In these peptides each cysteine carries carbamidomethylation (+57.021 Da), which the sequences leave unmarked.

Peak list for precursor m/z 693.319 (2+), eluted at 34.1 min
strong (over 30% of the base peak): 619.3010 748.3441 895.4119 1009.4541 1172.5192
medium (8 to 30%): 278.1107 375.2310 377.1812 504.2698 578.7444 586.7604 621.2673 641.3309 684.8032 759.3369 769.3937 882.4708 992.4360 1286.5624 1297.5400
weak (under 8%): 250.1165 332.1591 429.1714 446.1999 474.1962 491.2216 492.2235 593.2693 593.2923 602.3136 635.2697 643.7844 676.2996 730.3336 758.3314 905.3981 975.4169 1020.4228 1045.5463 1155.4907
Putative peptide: VNYNFEDETVR
Assignment confidence: 0.99
Alternatives: nothing close
Modifications: none | Calculated mass: 1384.6259 Da | Cleavages seen: 8 of 10 | Source protein: 2'-5'-oligoadenylate synthase 2 (OAS2, P29728) | Protein positions: 611-621 | Species: Homo sapiens | Neutral mass: 1384.623 Da | Order not fixed by the main ion series: T9-R11
Peak labels: 1009.4541: y8, 748.3441: y6, 895.4119: y7, 619.3010: y5, 1172.5192: y9, 504.2698: y4, 992.4360: y8-NH3, 377.1812: b3, 278.1107: internal NY, 684.8032: prec-NH3 2+, 375.2310: y3, 621.2673: b5-NH3, 1286.5624: y10, 586.7604: y9 2+, 635.2697: y10-NH3 2+, 730.3336: y6-H2O, 643.7844: y10 2+, 474.1962: b4-NH3, 1155.4907: y9-NH3, 491.2216: b4, 250.1165: internal NY-CO

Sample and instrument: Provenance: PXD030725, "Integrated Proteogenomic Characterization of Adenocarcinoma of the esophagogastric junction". This one is from Homo sapiens. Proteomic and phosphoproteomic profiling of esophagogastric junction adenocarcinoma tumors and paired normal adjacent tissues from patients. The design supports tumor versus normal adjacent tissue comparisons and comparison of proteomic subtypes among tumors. Sample conditions: material: esophagogastric junction tissue. Proteins were cut into peptides with trypsin. Instrument of acquisition: autoflex.